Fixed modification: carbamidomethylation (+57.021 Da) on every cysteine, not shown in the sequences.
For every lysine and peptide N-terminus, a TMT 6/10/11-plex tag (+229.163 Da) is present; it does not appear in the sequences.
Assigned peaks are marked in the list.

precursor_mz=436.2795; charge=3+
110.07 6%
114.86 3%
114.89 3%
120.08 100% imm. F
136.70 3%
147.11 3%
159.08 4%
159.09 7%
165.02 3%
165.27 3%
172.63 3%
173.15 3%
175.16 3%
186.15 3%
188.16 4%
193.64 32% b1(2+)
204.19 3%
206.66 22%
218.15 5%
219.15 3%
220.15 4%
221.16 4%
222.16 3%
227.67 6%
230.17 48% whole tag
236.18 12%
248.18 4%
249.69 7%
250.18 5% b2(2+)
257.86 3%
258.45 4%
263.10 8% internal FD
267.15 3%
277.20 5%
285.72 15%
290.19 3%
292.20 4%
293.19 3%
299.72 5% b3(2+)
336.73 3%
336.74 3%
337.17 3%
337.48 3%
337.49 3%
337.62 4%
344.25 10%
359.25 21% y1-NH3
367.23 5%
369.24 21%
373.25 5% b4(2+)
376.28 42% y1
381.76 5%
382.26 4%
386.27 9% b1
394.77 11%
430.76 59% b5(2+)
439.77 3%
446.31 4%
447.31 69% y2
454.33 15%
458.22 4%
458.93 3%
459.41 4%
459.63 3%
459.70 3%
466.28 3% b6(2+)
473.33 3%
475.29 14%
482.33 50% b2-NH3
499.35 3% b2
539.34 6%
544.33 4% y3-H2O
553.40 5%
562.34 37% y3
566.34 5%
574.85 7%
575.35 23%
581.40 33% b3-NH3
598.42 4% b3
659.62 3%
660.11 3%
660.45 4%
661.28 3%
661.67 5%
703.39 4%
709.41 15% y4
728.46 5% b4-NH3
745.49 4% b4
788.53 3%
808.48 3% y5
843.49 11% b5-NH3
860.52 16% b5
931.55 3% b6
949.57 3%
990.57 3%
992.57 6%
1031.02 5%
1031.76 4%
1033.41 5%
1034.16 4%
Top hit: RIVFDAK
Estimated probability: 0.99
Bonds covered: 6 of 6
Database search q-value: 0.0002
From protein: Protein disulfide-isomerase TMX3 (Tmx3, Q8BXZ1)
Organism: Mus musculus
Stretches of unproven order: none

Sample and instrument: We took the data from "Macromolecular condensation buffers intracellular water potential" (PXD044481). Species sampled: Mus musculus. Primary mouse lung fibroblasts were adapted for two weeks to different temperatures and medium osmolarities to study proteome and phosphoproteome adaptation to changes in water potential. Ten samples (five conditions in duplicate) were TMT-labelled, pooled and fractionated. Sample conditions: material: primary lung fibroblasts; tmt channels: control, hypoosmotic, hyperosmotic, low temperature, high temperature (duplicates) mixed in one run. Enzymatic digestion was performed using trypsin. Instrument: Q Exactive (fragmentation by HCD).